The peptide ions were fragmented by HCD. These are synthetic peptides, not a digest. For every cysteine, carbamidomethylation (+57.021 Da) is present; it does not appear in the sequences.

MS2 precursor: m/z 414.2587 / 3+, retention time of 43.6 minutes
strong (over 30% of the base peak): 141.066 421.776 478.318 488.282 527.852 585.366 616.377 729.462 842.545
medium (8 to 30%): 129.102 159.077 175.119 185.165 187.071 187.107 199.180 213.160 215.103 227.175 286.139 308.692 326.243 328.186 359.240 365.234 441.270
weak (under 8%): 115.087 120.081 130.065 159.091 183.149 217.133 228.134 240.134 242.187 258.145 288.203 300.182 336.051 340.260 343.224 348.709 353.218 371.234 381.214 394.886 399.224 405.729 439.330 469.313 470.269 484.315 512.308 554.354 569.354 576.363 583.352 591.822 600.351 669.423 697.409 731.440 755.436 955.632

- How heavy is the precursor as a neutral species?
  Take the m/z, subtract 1.00728, multiply what remains by 3, and you get 1239.754 Da.

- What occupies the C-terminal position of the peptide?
  R, that is, arginine.

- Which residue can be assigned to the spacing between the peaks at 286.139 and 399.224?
  That is a gap of 113.085, so it matches leucine or isoleucine (L/I) (residue mass 113.084).

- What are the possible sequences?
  {"ADVLLLKEALR": "very strong"}

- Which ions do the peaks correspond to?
  - a2+, 159.077
- y1+, 175.119
- int(VL-CO), 185.165
- b2+, 187.071
- int(DV-CO), 187.107
- int(LL-CO), 199.180
- int(VL), 213.160
- int(DV), 215.103
- int(LL), 227.175
- int(LK), 242.187
- a3+, 258.145
- b3+, 286.139
- y2+, 288.203
- y5-NH3++, 300.182
- y5++, 308.692
- int(VLL), 326.243
- int(DVL), 328.186
- int(LLL), 340.260
- y3+, 359.240
- y6++, 365.234
- b4-H2O+, 381.214
- b4+, 399.224
- y7++, 421.776
- int(VLLL), 439.330
- int(DVLL), 441.270
- y8-H2O++, 469.313
- y4-H2O+, 470.269
- y8++, 478.318
- a5+, 484.315
- y4+, 488.282
- b5+, 512.308
- y9++, 527.852
- y10-H2O++, 576.363
- y10++, 585.366
- y5+, 616.377
- y6+, 729.462
- y7+, 842.545
- y8+, 955.632

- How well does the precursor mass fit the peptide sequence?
  The error is -0.6 ppm, given a calculated m/z of 414.2590.